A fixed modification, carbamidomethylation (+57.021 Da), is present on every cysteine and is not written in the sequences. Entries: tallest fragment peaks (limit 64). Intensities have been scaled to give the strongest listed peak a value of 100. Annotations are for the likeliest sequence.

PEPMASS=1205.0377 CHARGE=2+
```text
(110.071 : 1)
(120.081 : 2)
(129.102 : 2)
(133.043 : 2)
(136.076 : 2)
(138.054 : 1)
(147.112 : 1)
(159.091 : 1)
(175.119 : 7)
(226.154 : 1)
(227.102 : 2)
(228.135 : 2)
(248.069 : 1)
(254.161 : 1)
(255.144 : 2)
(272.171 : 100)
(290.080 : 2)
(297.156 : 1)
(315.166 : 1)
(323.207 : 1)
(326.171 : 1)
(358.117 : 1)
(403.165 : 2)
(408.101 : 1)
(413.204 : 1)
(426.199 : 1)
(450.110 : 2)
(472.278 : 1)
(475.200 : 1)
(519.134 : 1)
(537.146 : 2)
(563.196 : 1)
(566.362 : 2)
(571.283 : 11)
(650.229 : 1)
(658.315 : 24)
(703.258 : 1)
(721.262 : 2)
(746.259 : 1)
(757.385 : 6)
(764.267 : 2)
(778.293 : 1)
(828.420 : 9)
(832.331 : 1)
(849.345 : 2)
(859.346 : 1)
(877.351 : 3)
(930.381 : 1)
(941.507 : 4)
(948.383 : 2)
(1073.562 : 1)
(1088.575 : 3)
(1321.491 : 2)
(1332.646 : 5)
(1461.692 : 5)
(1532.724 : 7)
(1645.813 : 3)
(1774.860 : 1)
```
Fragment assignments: y1 (175.119) | y2 (272.171) | y5 (571.283) | y6 (658.315) | y7 (757.385) | y8 (828.420) | y9 (941.507) | y10 (1088.575) | y12 (1332.646) | y13 (1461.692) | y14 (1532.724) | y15 (1645.813) | y16 (1774.860) | b3 (228.135) | b4 (315.166) | b5 (475.200) | b7 (764.267) | b8 (877.351) | b9 (948.383) | b12 (1321.491) | y2-H2O (254.161) | y2-NH3 (255.144) | b4-H2O (297.156) | b7-H2O (746.259) | b8-H2O (859.346) | b9-H2O (930.381) | SC internal (248.069) | CE internal (290.080) | CEL internal (403.165) | SCC internal (408.101) | CCE internal (450.110) | SCCE internal (537.146) | CCEL internal (563.196) | imm(F) (120.081) | imm(C(cam)) (133.043)
Potential peptides:
1. AGVSCCELAEEDFLAVSPSDPR [0.99]
Modifications: only the fixed ones; Formula: C100H157N27O38S2; Bond coverage: 16 of 21; Protein: 28S rRNA (cytosine-C(5))-methyltransferase (NSUN5, Q96P11); Species: Homo sapiens

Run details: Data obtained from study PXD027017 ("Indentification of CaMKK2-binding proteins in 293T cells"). Material from Homo sapiens was analysed. Sample conditions: strain: HEK293T; material: cells; genotype: overexpression of Flag-CaMKK2; treatment: pull-down with bait Flag-CaMKK2; extract: anti-Flag immunoprecipitate. Proteolysis: trypsin. Fragment spectra were generated by HCD and measured on Q Exactive.